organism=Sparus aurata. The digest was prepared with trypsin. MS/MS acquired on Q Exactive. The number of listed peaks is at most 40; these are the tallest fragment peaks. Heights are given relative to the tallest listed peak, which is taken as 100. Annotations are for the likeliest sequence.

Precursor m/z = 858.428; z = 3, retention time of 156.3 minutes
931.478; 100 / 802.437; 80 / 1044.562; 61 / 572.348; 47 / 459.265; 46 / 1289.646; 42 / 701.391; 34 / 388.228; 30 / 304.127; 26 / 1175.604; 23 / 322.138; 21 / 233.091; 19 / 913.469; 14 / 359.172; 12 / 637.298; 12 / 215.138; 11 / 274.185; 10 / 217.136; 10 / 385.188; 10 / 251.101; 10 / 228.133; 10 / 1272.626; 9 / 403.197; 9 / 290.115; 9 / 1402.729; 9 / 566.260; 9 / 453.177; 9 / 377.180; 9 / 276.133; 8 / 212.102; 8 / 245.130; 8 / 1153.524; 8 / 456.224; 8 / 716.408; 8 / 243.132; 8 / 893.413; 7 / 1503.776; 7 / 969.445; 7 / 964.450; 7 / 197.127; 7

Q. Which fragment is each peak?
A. y2 +VR 274.185, y3 +N 388.228, y4 +A 459.265, y5 +L 572.348, y6 +E 701.391, y7 +T 802.437, y8 +E 931.478, y9 +L 1044.562, y10 +M 1175.604, y11 +N 1289.646, y12 +I 1402.729, y13 +T 1503.776, b2 +YS 251.101, b3 +A 322.138, b4 +M 453.177, b5 +L 566.260, b6 +A 637.298, b9 +GFQ 969.445, y8-H2O 913.469, y11-NH3 1272.626, b2-H2O 233.091, b3-H2O 304.127, b11-H2O 1153.524, int(TI-H2O) 197.127, int(TI) 215.138, int(ML-CO) 217.136, int(IN) 228.133, int(LE) 243.132, int(ML) 245.130, int(FQ) 276.133, int(SAM) 290.115, int(INM) 359.172, int(FQT) 377.180, int(SAML) 403.197

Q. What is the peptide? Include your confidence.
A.
- YSAMLAGFQTTINMLETELANVR (99%)

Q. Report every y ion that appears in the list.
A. y2, y3, y4, y5, y6, y7, y8, y9, y10, y11, y12 and y13.

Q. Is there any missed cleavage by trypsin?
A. No site was missed.

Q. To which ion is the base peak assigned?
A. For m/z 931.478, the assignment is y8: the last 8 residues (ETELANVR), charge 1+.